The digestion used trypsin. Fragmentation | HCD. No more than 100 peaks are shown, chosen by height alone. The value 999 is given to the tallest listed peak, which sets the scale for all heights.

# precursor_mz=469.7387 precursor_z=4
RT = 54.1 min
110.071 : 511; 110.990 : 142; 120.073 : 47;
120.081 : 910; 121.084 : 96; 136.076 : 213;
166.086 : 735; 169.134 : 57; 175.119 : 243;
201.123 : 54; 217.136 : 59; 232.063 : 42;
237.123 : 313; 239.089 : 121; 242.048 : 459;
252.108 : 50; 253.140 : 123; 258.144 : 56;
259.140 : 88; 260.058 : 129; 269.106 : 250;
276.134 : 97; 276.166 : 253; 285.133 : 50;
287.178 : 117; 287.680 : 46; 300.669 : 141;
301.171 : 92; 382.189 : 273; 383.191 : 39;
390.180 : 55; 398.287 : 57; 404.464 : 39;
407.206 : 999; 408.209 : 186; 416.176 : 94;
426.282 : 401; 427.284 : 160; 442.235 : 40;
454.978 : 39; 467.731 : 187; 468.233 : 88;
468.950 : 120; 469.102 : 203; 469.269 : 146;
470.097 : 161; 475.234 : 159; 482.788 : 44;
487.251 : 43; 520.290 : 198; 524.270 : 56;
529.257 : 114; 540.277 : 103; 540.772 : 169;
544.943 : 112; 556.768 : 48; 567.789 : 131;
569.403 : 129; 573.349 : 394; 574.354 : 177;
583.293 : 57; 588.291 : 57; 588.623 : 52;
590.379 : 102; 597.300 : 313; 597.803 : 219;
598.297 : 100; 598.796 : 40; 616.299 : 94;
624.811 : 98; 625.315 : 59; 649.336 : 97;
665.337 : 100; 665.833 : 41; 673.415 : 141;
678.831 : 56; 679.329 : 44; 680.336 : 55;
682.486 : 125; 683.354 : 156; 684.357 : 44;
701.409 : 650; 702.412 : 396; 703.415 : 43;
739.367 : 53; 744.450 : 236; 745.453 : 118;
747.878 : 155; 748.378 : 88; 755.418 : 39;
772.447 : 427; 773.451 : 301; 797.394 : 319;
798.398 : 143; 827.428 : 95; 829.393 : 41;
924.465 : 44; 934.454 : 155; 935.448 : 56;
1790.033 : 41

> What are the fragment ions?
H immonium	110.071
F immonium	120.081
F immonium iso1	121.084
Y immonium	136.076
y1	175.119
internal SL	201.123
a2	217.136
internal HN	252.108
y2-NH3	259.140
internal MH	269.106
y2	276.166
internal HF	285.133
b3	382.189
b3 iso1	383.191
y3-NH3	390.180
y3	407.206
y3 iso1	408.209
internal MHF	416.176
y7++	467.731
y7++ iso1	468.233
y4	520.290
y8++	524.270
b4	529.257
b9++	540.277
y9++	567.789
y14+++	588.291
y14+++ iso1	588.623
b10++	597.300
b10++ iso1	597.803
y10-NH3++	616.299
y10++	624.811
y10++ iso1	625.315
y5-H2O	665.337
b11++	678.831
b11++ iso1	679.329
y5	683.354
y5 iso1	684.357
y12-NH3++	739.367
y12++	747.878
y12++ iso1	748.378
y6	797.394
y6 iso1	798.398
b7	829.393
b8-H2O	924.465
y7	934.454

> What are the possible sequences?
LMHFVNSLHNYIMTR
Confidence in the match: very high

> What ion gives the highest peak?
The peak at m/z 407.206 is y3: the last 3 residues (MTR), charge 1+.

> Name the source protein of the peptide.
Gamma-tubulin complex component 5 (TUBGCP5, Q96RT8), residues 890 to 904.

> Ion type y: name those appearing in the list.
y1, y2, y3, y4, y5, y6, y7, y8, y9, y10, y12 and y14.

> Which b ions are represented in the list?
b3, b4, b7, b9, b10 and b11.